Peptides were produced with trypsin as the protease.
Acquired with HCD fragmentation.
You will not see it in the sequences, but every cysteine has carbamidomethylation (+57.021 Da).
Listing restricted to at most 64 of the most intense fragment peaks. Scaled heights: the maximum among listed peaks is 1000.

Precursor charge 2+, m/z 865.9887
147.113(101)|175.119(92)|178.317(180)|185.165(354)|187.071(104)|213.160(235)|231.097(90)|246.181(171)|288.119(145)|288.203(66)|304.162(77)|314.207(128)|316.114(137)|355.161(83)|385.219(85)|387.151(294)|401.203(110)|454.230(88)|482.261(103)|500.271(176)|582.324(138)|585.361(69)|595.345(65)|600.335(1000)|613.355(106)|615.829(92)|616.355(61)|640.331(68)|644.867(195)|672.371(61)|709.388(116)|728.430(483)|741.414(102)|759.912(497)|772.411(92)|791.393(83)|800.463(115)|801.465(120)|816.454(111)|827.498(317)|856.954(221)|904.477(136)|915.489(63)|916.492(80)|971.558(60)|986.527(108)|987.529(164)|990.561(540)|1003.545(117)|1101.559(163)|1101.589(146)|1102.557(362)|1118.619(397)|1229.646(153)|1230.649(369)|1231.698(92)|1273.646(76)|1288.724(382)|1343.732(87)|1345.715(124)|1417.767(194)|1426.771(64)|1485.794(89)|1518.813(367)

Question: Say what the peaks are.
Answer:
m/z 600.34: y6+
m/z 990.56: y9+
m/z 759.91: y14++
m/z 728.43: y7+
m/z 1118.62: y10+
m/z 1288.72: y12+
m/z 1518.81: y14+
m/z 185.17: a2+
m/z 827.50: y8+
m/z 213.16: b2+
m/z 644.87: y12++
m/z 1417.77: y13+
m/z 500.27: b5+
m/z 246.18: y2+
m/z 1101.59: y10-NH3+
m/z 288.12: int. TEG
m/z 582.32: y6-H2O+
m/z 904.48: b8+
m/z 314.21: b3+
m/z 1003.55: b9+
m/z 709.39: y13++
m/z 816.45: y15++
m/z 401.20: int. ITEG
m/z 986.53: b9-NH3+
m/z 613.36: b6+
m/z 187.07: int. EG
m/z 482.26: b5-H2O+
m/z 741.41: b7+
m/z 147.11: y1+
m/z 1231.70: y11+
m/z 231.10: int. TE
m/z 1485.79: b14+
m/z 454.23: int. PGAEV
m/z 355.16: int. PGAE
m/z 585.36: a6+
m/z 595.35: b6-H2O+
m/z 616.36: y11++

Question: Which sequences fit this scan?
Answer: VITEGLQYVKPGAEVK
ID confidence: confident
Other candidates: -

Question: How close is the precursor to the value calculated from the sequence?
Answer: The calculated m/z comes out at 865.9880, for an error of +0.8 ppm.

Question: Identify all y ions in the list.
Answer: y1, y2, y6, y7, y8, y9, y10, y11, y12, y13, y14 and y15.

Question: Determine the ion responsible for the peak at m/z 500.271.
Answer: m/z: 500.271 | Ion: b5+ | Description: the first 5 residues (VITEG), charge 1+

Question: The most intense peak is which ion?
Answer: Identity of m/z 600.335: y6+ - the last 6 residues (PGAEVK), charge 1+.